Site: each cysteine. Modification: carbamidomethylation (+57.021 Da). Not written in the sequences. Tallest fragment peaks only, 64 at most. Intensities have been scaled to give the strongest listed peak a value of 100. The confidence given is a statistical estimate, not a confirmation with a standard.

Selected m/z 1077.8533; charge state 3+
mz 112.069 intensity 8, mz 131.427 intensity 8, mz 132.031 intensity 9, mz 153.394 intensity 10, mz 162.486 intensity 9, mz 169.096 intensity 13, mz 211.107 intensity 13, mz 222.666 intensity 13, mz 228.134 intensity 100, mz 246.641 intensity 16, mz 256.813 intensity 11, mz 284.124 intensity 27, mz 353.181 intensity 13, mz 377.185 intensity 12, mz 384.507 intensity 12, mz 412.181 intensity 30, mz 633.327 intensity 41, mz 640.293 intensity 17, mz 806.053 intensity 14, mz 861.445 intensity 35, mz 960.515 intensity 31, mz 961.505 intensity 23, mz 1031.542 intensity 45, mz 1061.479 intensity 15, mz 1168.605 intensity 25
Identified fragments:
169.096  int. PA
211.107  b2-17
228.134  b2
284.124  int. PAD
412.181  int. PADQ
633.327  y6
640.293  int. PADQVE
861.445  y8
960.515  y9
1031.542  y10
1061.479  y20-17^2
1168.605  y11
Best hit: LNIPADQVELSMGM[Oxidation]SADFQHAVEVGSTNVR
Posterior probability: 30%
Lower-ranked matches: LNIPADQVELSM[Oxidation]GMSADFQHAVEVGSTNVR (prob. 30%)

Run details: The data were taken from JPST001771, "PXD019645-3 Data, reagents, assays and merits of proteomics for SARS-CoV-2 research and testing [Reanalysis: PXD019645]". Recorded for this sample: material: cells. The protease used was trypsin. Data acquired on Orbitrap Fusion Lumos.